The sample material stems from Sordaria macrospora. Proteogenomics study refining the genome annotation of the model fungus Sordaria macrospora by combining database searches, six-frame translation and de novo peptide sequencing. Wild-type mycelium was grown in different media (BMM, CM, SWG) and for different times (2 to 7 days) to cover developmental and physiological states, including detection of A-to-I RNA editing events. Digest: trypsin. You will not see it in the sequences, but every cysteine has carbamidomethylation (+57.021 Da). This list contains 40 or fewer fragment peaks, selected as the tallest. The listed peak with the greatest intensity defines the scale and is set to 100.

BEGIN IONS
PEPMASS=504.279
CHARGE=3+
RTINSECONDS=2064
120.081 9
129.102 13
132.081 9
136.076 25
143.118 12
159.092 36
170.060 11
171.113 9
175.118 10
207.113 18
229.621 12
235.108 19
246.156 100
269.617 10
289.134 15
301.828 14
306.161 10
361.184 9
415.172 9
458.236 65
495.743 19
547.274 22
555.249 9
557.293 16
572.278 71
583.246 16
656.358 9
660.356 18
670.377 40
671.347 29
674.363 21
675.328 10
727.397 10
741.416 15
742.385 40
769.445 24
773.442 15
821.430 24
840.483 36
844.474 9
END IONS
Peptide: LDKAEIVAVNPDAR
Certainty: 99%
Competing matches: nothing close
PTMs: none
Molecular formula: C65H111N19O22
Calculated mass: 1509.8151 Da
Intensity explained: 55%
Cleavages seen: 9 of 13
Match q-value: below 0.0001
From protein: Alpha-mannosidase (SMACR_00353, A0A8S8ZHH8)
Position in protein: 197-210
Protein's organism: Sordaria macrospora
Precursor neutral mass: 1509.815 Da
Interpreted peaks: 175.118 = y1, 246.156 = y2, 361.184 = y3, 458.236 = y4, 229.621 = y4 2+, 572.278 = y5, 671.347 = y6, 742.385 = y7, 557.293 = b5, 670.377 = b6, 769.445 = b7, 840.483 = b8, 555.249 = y5-NH3, 143.118 = VA-CO internal, 171.113 = VA internal